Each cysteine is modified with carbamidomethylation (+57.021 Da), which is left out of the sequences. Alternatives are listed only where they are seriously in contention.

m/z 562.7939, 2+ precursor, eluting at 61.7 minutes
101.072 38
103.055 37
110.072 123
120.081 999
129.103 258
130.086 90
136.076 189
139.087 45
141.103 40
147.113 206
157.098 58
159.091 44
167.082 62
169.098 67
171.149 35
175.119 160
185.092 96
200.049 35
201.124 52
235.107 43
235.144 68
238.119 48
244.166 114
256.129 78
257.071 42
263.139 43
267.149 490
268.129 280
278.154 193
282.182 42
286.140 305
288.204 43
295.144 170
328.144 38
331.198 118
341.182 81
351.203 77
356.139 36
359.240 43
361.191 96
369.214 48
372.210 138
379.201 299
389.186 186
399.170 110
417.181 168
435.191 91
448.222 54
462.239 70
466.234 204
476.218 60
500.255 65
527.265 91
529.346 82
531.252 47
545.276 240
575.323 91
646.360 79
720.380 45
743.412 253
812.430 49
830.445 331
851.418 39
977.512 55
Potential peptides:
* FFSPAIMSPK	very strong, 99%
Modified residues: none
Mass error: -0.3 ppm
Matched intensity: 52%
Order not fixed by the main ion series: none
Fragment annotation: 147.113 (y1 +K), 244.166 (y2 +P), 331.198 (y3 +S), 462.239 (y4 +M), 575.323 (y5 +I), 646.360 (y6 +A), 743.412 (y7 +P), 372.210 (y7^2+), 830.445 (y8 +S), 977.512 (y9 +F), 295.144 (b2 +FF), 129.103 (y1-18), 130.086 (y1-17), 812.430 (y8-18), 267.149 (a2), 141.103 (int. PA-28), 157.098 (int. SP-28), 167.082 (int. SP-18), 169.098 (int. PA), 185.092 (int. SP), 235.107 (int. FS), 238.119 (int. SPA-18), 256.129 (int. SPA), 282.182 (int. PAI), 369.214 (int. SPAI), 500.255 (int. PAIMS), 120.081 (Imm-F)

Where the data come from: The sample under study is from Homo sapiens. Sample conditions: material: kidney tissue; method: LC-MS/MS, Q Exactive HF. Proteolysis: trypsin. For these spectra the fragmentation method was HCD.